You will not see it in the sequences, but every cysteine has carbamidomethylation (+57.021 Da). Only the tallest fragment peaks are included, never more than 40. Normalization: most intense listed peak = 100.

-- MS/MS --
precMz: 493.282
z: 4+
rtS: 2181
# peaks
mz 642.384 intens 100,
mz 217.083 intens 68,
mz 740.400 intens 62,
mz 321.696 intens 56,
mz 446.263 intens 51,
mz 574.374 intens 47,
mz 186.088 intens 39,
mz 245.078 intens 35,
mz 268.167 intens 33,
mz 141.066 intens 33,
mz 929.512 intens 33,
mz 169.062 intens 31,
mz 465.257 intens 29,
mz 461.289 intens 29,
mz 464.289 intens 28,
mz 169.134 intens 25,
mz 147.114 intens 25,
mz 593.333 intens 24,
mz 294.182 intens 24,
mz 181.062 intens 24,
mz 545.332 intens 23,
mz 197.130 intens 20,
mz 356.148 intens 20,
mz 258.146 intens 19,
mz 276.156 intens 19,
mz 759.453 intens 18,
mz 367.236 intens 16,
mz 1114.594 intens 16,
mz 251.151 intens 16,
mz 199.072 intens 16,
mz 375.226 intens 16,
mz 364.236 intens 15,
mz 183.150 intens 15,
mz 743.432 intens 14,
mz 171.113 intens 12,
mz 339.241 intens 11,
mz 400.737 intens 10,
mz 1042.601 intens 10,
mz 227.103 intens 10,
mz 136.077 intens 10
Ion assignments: 147.114 [y1+], 169.062 [b2-NH3+], 186.088 [b2+], 258.146 [y2-H2O+], 268.167 [internal PVA], 276.156 [y2+], 321.696 [y6++], 356.148 [internal PEE], 364.236 [internal ILH], 367.236 [internal PVAV], 375.226 [y3+], 446.263 [y4+], 461.289 [internal PILH], 545.332 [y5+], 574.374 [internal PILHI], 642.384 [y6+], 743.432 [y7+], 759.453 [b7+], 1114.594 [b10+]
Putative peptide: ANPILHIPEELTPVAVEK [0.99]
Modifications: none
Elemental formula: C90H148N22O27
Intensity explained: 53%
Bonds covered: 10 of 17
Taxon: Equus caballus
Order taken from the database: A1-N2, P3-I7, P8-E10

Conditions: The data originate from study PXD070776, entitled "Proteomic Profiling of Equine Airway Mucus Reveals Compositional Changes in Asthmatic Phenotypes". The sample comes from Equus caballus. Conditions of this sample: material: airway mucus from bronchoalveolar lavage fluid; extract: Alcian Blue precipitated mucus pellet, FASP tryptic digest. Proteolysis: trypsin. Instrument: Q Exactive HF (fragmentation by HCD).